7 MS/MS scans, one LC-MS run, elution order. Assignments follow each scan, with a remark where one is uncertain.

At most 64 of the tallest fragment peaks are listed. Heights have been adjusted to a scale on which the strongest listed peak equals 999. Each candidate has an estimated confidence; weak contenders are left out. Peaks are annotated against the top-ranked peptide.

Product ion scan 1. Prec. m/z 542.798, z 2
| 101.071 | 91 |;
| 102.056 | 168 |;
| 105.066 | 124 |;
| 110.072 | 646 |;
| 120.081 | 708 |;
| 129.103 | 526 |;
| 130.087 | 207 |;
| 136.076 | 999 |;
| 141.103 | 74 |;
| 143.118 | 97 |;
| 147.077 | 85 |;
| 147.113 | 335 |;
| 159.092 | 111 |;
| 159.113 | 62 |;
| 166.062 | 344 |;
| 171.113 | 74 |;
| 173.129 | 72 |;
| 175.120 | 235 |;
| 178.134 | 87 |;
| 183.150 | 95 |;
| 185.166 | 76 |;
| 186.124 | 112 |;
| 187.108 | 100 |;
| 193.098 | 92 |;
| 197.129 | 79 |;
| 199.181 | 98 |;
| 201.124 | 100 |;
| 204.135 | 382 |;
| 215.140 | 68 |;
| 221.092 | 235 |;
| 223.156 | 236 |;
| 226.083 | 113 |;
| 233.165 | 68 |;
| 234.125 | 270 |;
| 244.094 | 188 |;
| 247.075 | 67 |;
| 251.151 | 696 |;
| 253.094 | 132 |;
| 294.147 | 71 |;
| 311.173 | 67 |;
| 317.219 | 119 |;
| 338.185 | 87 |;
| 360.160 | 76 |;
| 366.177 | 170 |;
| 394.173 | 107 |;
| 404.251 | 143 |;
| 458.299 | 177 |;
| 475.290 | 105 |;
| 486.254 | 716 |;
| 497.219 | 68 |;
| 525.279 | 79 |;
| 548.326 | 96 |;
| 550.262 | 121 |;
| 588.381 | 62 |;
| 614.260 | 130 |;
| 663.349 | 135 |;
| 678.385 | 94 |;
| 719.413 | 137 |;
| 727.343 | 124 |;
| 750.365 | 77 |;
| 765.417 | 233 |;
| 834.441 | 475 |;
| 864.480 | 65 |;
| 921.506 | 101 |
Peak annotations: 110.072 (imm. H), 129.103 (y1-H2O), 130.087 (y1-NH3), 147.113 (y1), 186.124 (y2-H2O), 187.108 (y2-NH3), 204.135 (y2), 223.156 (a2), 251.151 (b2), 317.219 (y3), 338.185 (a3), 360.160 (internal DML), 366.177 (b3), 404.251 (y4), 475.290 (y5), 486.254 (y9++), 497.219 (b4), 719.413 (y7), 750.365 (b7-H2O), 834.441 (y8)
Putative peptide: LHDMLASLGK 0.99
Mods: none; Intensity explained: 45%; Bond coverage: 9 of 9; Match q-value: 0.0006; Order not shown by the fragments: none

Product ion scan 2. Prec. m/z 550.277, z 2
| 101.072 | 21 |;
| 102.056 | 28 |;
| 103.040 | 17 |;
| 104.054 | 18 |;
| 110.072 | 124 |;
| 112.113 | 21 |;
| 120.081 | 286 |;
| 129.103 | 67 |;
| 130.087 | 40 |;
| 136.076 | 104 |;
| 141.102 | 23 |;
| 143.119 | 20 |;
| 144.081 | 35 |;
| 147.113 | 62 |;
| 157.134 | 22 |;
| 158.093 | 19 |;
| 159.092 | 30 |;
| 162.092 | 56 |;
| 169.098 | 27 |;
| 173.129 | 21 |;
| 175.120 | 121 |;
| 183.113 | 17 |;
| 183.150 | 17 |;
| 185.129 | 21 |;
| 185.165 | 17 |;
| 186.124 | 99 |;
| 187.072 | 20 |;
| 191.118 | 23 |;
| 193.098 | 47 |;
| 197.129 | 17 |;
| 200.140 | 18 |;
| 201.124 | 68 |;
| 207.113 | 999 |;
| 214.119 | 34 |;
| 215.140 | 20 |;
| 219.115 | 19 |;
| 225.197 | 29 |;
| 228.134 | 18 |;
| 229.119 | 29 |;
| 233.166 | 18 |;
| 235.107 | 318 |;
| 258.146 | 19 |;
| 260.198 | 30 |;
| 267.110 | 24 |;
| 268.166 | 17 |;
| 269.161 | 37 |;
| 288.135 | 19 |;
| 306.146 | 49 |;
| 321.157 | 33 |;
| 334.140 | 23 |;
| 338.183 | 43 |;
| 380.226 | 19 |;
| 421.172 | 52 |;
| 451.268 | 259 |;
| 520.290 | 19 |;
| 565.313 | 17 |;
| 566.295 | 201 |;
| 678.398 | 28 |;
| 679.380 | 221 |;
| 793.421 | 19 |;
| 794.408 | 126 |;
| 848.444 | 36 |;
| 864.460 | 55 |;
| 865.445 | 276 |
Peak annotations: 120.081 (imm. F), 136.076 (imm. Y), 158.093 (y1-NH3), 175.120 (y1), 187.072 (internal AD), 191.118 (internal FA-CO), 201.124 (internal DI-CO), 207.113 (a2), 219.115 (internal FA), 229.119 (internal DI), 235.107 (b2), 288.135 (b3-H2O), 306.146 (b3), 321.157 (y2-NH3), 334.140 (internal FAD), 338.183 (y2), 421.172 (b4), 451.268 (y3), 566.295 (y4), 679.380 (y5), 794.408 (y6), 865.445 (y7)
Putative peptide: SFADIN(+0.98)LYR 0.99
Mods: deamidation on N6; Intensity explained: 71%; Bond coverage: 7 of 8; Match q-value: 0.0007; Order not shown by the fragments: S1-F2

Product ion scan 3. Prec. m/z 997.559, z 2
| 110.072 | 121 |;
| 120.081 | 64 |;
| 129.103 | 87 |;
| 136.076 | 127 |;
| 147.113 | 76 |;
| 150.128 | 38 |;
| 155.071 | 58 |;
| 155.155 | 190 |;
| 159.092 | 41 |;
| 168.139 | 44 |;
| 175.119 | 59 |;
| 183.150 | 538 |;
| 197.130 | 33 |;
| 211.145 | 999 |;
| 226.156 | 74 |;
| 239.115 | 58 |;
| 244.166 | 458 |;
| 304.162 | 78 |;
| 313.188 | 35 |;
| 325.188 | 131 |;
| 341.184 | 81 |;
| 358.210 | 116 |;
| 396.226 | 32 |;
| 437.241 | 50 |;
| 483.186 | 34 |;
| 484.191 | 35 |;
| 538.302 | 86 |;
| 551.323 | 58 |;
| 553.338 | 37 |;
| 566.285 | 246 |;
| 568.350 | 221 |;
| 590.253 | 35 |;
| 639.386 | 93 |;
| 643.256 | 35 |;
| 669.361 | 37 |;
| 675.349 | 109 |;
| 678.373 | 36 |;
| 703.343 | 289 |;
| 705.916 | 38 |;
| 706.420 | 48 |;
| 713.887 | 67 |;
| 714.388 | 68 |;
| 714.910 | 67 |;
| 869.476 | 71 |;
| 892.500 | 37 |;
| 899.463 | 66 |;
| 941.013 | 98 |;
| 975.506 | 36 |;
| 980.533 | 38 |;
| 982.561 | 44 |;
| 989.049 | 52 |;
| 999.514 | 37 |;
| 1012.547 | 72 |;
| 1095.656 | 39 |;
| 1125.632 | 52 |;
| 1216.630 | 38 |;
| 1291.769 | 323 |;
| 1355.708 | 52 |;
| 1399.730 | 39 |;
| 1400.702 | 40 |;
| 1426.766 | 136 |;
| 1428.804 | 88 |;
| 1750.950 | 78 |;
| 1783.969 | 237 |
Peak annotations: 110.072 (imm. H), 129.103 (y1-H2O), 147.113 (y1), 197.130 (b2), 226.156 (y2-H2O), 244.166 (y2), 325.188 (internal PLN), 341.184 (y3-NH3), 358.210 (y3), 396.226 (internal APLN), 551.323 (y5-NH3), 568.350 (y5), 639.386 (y6), 669.361 (b12-H2O++), 678.373 (b12++), 703.343 (internal PEEHPI), 713.887 (b13++), 714.388 (b13++ isotope), 869.476 (y8), 899.463 (b8), 982.561 (y9), 989.049 (precursor-NH3++), 1012.547 (b9), 1095.656 (y10), 1125.632 (b10), 1426.766 (b13), 1750.950 (b16)
Putative peptide: (+26.02)-VAPEEHPILLTEAPLNPK 0.85
Mods: an acetaldehyde adduct on the N-terminus; Intensity explained: 39%; Bond coverage: 9 of 17; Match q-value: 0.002; Order not shown by the fragments: V1-A2, P3-I8, T11-E12, P14-L15

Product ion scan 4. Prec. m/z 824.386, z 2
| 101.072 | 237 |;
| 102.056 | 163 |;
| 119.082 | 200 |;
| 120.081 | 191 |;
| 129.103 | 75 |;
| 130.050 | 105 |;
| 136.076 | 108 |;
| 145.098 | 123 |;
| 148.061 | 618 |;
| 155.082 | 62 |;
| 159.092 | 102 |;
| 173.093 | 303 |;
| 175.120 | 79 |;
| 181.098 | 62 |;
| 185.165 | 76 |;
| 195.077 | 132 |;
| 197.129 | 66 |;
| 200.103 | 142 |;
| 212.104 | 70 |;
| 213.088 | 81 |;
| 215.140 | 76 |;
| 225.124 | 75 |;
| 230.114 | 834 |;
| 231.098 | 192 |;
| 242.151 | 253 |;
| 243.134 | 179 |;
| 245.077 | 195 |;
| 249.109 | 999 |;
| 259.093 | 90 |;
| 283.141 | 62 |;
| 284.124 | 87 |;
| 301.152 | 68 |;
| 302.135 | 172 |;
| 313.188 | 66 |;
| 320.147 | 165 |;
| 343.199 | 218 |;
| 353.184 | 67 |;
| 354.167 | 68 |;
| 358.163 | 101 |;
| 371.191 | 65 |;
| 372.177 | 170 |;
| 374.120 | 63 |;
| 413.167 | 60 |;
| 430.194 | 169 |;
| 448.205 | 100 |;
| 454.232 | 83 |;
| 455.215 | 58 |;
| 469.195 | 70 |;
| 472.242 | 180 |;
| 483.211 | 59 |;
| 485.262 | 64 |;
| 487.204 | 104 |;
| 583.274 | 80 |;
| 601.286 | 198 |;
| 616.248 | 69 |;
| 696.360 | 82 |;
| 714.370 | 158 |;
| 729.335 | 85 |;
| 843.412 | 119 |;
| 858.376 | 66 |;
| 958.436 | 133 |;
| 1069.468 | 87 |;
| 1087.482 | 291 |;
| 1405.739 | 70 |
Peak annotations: 101.072 (imm. Q), 102.056 (imm. E), 130.050 (y1-H2O), 145.098 (internal AT-CO), 148.061 (y1), 155.082 (internal AT-H2O), 173.093 (internal AT), 200.103 (internal QA), 212.104 (b2-H2O), 213.088 (b2-NH3), 215.140 (internal LE-CO), 225.124 (internal LE-H2O), 230.114 (b2), 231.098 (y2-H2O), 242.151 (internal QL), 243.134 (internal LE), 245.077 (internal ED), 249.109 (y2), 259.093 (internal EE), 283.141 (internal QAT-H2O), 301.152 (internal QAT), 302.135 (y3-H2O), 313.188 (internal LQA), 320.147 (y3), 343.199 (b3), 353.184 (internal QLE-H2O), 354.167 (internal LEE-H2O), 358.163 (internal LED), 371.191 (internal QLE), 372.177 (internal LEE), 374.120 (internal EDE), 430.194 (y4-H2O), 448.205 (y4), 454.232 (b4-H2O), 455.215 (b4-NH3), 472.242 (b4), 485.262 (internal LEEL), 487.204 (internal ELED), 583.274 (b5-H2O), 601.286 (b5), 696.360 (b6-H2O), 714.370 (b6), 843.412 (b7), 958.436 (b8), 1069.468 (b9-H2O), 1087.482 (b9)
Putative peptide: TQLEELEDELQATE 0.99
Mods: none; Intensity explained: 83%; Bond coverage: 12 of 13; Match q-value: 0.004; Order not shown by the fragments: T1-Q2

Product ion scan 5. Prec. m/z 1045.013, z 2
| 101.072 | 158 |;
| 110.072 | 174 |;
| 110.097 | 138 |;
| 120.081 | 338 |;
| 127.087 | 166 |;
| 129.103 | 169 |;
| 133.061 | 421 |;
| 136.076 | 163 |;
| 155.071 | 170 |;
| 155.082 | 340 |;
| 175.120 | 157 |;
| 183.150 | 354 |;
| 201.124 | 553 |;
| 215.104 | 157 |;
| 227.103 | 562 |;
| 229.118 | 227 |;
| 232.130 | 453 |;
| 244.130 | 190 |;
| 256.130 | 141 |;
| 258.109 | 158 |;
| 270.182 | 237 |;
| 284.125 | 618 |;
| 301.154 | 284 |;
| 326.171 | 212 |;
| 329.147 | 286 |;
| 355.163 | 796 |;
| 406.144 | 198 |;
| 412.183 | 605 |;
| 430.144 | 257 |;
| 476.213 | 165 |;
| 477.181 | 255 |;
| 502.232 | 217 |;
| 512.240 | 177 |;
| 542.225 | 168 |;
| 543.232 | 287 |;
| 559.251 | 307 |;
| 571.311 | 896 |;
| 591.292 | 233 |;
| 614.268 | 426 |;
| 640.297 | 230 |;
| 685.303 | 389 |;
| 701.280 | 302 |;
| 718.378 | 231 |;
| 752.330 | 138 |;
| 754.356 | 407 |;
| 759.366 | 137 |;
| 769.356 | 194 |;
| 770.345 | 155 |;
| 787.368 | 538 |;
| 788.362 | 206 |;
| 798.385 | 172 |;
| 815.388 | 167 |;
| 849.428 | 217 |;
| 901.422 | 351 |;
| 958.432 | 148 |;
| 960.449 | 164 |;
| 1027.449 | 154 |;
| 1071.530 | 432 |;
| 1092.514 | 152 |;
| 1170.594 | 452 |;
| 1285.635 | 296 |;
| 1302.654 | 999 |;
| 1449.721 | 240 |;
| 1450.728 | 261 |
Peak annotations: 101.072 (imm. Q), 110.072 (imm. H), 120.081 (imm. F), 133.061 (y1), 136.076 (imm. Y), 201.124 (a2), 215.104 (y2-NH3), 229.118 (b2), 232.130 (y2), 270.182 (internal GLV), 284.125 (internal GPE), 355.163 (internal PEQ), 412.183 (internal GPEQ), 502.232 (internal PEQF), 512.240 (b5), 591.292 (internal PINEH), 640.297 (b6), 754.356 (internal PINEHY), 759.366 (a7), 769.356 (b7-H2O), 770.345 (b7-NH3), 787.368 (b7), 849.428 (y7), 1092.514 (y9), 1285.635 (y11-NH3), 1302.654 (y11), 1449.721 (y12), 1450.728 (y12 isotope)
Putative peptide: DIGPEQFPINEHYFGLVN 0.90
Mods: none; Intensity explained: 49%; Bond coverage: 8 of 17; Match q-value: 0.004; Order not shown by the fragments: D1-I2, G3-E5, P8-I9, N10-E11, H12-L16

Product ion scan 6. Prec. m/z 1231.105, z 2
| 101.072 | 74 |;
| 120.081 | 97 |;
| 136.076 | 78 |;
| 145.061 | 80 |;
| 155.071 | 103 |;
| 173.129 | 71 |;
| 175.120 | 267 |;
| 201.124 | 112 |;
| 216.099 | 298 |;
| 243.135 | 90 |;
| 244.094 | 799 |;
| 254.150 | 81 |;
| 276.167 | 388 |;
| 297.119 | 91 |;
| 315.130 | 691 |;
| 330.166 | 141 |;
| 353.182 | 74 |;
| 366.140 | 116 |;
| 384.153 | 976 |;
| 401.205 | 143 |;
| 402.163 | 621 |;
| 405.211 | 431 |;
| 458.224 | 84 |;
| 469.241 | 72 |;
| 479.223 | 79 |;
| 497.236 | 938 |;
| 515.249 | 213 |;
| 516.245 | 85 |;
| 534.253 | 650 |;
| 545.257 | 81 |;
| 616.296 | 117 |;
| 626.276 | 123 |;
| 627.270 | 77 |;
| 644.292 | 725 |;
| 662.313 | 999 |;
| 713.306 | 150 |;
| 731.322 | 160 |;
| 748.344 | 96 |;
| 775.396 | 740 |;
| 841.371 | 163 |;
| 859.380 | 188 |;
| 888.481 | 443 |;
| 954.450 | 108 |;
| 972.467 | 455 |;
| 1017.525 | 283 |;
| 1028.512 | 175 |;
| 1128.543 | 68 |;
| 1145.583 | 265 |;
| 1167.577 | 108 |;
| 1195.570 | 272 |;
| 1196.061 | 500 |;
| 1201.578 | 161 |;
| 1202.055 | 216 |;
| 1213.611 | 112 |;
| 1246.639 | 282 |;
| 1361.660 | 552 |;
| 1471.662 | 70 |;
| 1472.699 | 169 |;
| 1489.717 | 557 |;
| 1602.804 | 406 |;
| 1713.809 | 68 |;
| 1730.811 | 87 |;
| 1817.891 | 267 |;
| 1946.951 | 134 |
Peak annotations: 101.072 (imm. Q), 145.061 (a1), 173.129 (internal SL-CO), 175.120 (y1), 201.124 (internal SL), 216.099 (a2), 243.135 (internal LE), 244.094 (b2), 276.167 (y2), 297.119 (b3-H2O), 315.130 (b3), 330.166 (internal SLE), 384.153 (b4-H2O), 401.205 (internal ASLE), 402.163 (b4), 405.211 (y3), 458.224 (internal LESQ), 497.236 (b5-H2O), 515.249 (b5), 516.245 (y4-H2O), 534.253 (y4), 616.296 (a6), 626.276 (b6-H2O), 644.292 (b6), 662.313 (y5), 713.306 (b7-H2O), 731.322 (b7), 775.396 (y6), 841.371 (b8-H2O), 859.380 (b8), 888.481 (y7), 954.450 (b9-H2O), 972.467 (b9), 1017.525 (y8), 1145.583 (y9), 1246.639 (y10), 1361.660 (y11), 1472.699 (y12-NH3), 1489.717 (y12), 1602.804 (y13), 1817.891 (y15), 1946.951 (y16)
Putative peptide: (+57.02)-DAASLESQLQDTQELLQEETR 0.35

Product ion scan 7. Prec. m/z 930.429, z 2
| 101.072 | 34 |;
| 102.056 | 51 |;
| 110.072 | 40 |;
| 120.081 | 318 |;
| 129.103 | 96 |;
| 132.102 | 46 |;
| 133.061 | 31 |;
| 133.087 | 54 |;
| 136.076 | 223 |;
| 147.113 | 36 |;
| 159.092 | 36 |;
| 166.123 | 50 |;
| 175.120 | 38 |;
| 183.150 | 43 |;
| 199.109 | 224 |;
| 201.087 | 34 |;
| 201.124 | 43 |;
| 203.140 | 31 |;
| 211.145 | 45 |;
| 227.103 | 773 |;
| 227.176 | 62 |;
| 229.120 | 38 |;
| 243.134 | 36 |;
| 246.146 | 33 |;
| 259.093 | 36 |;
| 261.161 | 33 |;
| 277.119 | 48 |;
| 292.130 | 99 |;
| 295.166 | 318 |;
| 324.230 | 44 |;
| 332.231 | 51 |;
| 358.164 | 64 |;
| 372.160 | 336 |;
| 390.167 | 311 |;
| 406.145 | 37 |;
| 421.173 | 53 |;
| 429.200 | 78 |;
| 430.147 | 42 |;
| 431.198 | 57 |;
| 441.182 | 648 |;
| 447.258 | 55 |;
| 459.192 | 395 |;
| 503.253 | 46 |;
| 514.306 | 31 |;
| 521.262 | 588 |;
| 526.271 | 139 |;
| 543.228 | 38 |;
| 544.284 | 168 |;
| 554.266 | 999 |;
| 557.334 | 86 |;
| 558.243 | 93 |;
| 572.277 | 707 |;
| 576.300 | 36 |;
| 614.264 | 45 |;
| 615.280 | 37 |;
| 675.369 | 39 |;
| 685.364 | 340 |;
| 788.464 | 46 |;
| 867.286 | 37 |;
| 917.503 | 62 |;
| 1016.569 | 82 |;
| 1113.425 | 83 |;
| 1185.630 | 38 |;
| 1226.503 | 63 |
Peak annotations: 102.056 (imm. E), 120.081 (imm. F), 132.102 (y1), 136.076 (imm. Y), 295.166 (y2), 332.231 (a3), 503.253 (y4-H2O), 521.262 (y4), 1113.425 (b9), 1226.503 (b10)
Putative peptide: VFIM(+15.99)DSC(+57.02)DELIPEYL 0.75

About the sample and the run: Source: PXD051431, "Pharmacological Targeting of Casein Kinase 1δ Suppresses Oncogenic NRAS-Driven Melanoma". Species of origin: Homo sapiens. Experimental condition: strain: SK-MEL-103; material: cells; treatment: bait: FLAG-S-NRAS Q61R; extract: tandem affinity purification (anti-FLAG then S-protein). The sample was digested using trypsin. Recorded with HCD fragmentation (instrument: Q Exactive).